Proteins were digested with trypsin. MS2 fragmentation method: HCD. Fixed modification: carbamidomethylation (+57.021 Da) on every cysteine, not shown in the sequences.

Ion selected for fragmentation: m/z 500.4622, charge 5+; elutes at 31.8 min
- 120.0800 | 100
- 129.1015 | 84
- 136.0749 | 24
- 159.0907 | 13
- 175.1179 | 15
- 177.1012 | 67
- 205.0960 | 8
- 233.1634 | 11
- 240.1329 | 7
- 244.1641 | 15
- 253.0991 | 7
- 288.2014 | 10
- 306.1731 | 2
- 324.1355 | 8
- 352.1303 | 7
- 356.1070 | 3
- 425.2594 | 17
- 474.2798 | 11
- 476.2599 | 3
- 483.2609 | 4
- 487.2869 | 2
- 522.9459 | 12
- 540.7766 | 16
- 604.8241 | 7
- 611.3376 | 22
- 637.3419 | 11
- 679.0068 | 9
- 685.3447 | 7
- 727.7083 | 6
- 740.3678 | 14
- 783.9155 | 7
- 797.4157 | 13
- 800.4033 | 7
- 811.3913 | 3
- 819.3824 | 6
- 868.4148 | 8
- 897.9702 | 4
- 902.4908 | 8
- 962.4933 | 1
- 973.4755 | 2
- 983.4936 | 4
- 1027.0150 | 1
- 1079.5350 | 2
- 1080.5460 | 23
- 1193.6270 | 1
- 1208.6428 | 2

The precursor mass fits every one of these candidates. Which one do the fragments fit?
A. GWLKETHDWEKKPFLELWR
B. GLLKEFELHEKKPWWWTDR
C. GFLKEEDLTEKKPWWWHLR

The answer is C, GFLKEEDLTEKKPWWWHLR. b and y ions matched in the spectrum: 2 for A, 1 for B and 19 for C.

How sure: high
Interpreted peaks: 120.0800 [immonium F], 159.0907 [immonium W], 175.1179 [y(1)], 177.1012 [a(2)], 205.0960 [b(2)], 288.2014 [y(2)], 306.1731 [y(4)(2+)], 425.2594 [y(3)], 487.2869 [internal TEKK], 522.9459 [y(11)(3+)], 540.7766 [y(7)(2+)], 604.8241 [y(8)(2+)], 611.3376 [y(4)], 727.7083 [y(16)(3+)], 783.9155 [y(11)(2+)], 797.4157 [y(5)], 819.3824 [b(7)], 897.9702 [y(13)(2+)], 962.4933 [y(14)(2+)], 983.4936 [y(6)], 1027.0150 [y(15)(2+)], 1080.5460 [y(7)], 1208.6428 [y(8)]